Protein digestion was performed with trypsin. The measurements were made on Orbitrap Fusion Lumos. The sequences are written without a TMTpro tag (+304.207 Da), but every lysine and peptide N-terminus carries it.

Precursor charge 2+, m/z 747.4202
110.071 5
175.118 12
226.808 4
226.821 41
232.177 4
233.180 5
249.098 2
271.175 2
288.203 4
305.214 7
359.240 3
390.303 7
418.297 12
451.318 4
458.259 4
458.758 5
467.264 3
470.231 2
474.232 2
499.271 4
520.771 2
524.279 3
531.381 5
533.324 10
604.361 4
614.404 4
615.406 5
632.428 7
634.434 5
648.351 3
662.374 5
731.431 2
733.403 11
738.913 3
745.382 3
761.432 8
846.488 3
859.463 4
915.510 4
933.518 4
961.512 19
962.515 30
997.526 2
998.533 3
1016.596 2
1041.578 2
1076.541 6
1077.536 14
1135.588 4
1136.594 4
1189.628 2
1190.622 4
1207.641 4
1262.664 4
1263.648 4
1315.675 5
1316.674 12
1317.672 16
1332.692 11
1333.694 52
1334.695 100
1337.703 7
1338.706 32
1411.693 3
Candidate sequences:
1. IDAELSMAALR	99%
PTMs: only the fixed ones; Calculated monoisotopic mass: 1492.8244 Da; Precursor error: +1.0 ppm; Intensity explained: 22%; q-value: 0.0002; Order not shown by the fragments: M7-A8
What each peak is:
110.071 5 "n/a"
175.118 12 "y1"
226.808 4 "n/a"
226.821 41 "n/a"
232.177 4 "n/a"
233.180 5 "n/a"
249.098 2 "n/a"
271.175 2 "y2-NH3"
288.203 4 "y2"
305.214 7 "whole tag"
359.240 3 "y3"
390.303 7 "a1"
418.297 12 "b1"
451.318 4 "n/a"
458.259 4 "n/a"
458.758 5 "n/a"
467.264 3 "n/a"
470.231 2 "n/a"
474.232 2 "n/a"
499.271 4 "n/a"
520.771 2 "n/a"
524.279 3 "n/a"
531.381 5 "n/a"
533.324 10 "b2"
604.361 4 "b3"
614.404 4 "n/a"
615.406 5 "n/a"
632.428 7 "n/a"
634.434 5 "n/a"
648.351 3 "y6"
662.374 5 "n/a"
731.431 2 "n/a"
733.403 11 "b4"
738.913 3 "n/a"
745.382 3 "n/a"
761.432 8 "y7"
846.488 3 "b5"
859.463 4 "n/a"
915.510 4 "b6-H2O"
933.518 4 "b6"
961.512 19 "y9"
962.515 30 "n/a"
997.526 2 "n/a"
998.533 3 "n/a"
1016.596 2 "n/a"
1041.578 2 "n/a"
1076.541 6 "y10"
1077.536 14 "n/a"
1135.588 4 "b8"
1136.594 4 "b8 isotope"
1189.628 2 "n/a"
1190.622 4 "n/a"
1207.641 4 "n/a"
1262.664 4 "n/a"
1263.648 4 "n/a"
1315.675 5 "n/a"
1316.674 12 "n/a"
1317.672 16 "n/a"
1332.692 11 "n/a"
1333.694 52 "n/a"
1334.695 100 "n/a"
1337.703 7 "n/a"
1338.706 32 "n/a"
1411.693 3 "n/a"